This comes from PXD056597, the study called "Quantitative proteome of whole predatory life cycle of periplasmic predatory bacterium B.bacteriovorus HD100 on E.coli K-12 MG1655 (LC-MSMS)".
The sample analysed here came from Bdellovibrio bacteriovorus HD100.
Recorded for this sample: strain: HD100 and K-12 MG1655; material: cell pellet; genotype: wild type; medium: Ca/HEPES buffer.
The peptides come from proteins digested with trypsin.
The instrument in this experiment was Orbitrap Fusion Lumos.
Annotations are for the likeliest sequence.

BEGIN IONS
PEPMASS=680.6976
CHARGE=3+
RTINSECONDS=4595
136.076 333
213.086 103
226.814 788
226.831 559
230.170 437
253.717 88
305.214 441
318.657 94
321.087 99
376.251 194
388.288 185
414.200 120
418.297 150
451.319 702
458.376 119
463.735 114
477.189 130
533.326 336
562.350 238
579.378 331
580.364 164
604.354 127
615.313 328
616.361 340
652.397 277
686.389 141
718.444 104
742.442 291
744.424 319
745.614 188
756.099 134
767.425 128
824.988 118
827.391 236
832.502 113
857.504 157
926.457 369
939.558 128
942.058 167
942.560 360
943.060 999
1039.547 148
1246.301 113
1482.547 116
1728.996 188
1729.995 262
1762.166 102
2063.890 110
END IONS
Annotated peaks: 451.319 (y1); 579.378 (y2); 742.442 (y3); 615.313 (b2); 827.391 (b4); 926.457 (b5); 1039.547 (b6); 562.350 (y2-NH3); 136.076 (imm(Y)); 305.214 (tag ion)
Rank 1: (tmtpro)-M(ox)YPDVLQMYQK(tmtpro) [0.99]
Mods: a TMTpro tag on the N-terminus, oxidation on M1 and a TMTpro tag on K11; Calculated mass: 2039.0717 Da; Bonds covered: 7 of 10; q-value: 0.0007; Source protein: DNA 3'-5' helicase (pcrA, Q6MI36); Position in protein: 208-218; Residues whose order the peaks leave open: M1-Y2, P3-D4, Q7-M8